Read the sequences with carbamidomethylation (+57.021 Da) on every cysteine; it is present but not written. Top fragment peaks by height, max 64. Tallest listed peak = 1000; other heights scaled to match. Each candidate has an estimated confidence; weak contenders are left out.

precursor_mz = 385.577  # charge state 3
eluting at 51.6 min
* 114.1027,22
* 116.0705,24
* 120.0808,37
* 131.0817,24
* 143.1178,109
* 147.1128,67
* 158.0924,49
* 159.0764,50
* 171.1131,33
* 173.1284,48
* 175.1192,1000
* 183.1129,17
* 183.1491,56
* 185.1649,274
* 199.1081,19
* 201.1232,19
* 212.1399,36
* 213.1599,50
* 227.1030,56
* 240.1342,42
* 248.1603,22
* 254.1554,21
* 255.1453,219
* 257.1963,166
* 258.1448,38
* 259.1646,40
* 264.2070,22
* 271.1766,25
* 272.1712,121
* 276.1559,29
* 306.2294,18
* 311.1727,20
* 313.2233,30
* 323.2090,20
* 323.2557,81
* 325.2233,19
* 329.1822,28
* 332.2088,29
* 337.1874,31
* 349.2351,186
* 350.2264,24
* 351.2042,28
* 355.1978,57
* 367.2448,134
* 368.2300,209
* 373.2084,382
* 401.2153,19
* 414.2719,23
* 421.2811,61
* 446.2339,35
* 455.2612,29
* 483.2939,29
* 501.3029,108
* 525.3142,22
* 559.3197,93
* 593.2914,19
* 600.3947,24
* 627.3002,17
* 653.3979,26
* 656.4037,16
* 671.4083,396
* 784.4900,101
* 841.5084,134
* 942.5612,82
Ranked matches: {"LVTGIGIKPEK": "99%"}
PTMs: none | Formula: C53H95N13O15 | Theoretical neutral mass: 1153.7071 Da | Explained intensity: 34% | Cleavages seen: 8 of 10 | Neutral mass: 1153.709 Da | Residues whose order the peaks leave open: L1-V2, G6-I7
Assigned peaks: y6 671.4083, y3 373.2084, a2 185.1649, y8 841.5084, y4 501.3029, y7 784.4900, y9 942.5612, y1 147.1128, y3-H2O 355.1978, b2 213.1599, y2-H2O 258.1448, y4-H2O 483.2939, y2 276.1559, int TGIG 329.1822, y6-H2O 653.3979

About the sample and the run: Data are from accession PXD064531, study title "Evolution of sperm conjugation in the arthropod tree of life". Experimental condition: organism: Cuerna striata; material: spermatostyles (pooled from several males); extract: SDS-PAGE gel slice, in-gel tryptic digest; fraction: gel slice 2. Enzyme: trypsin. Instrument of acquisition: Orbitrap Fusion Lumos.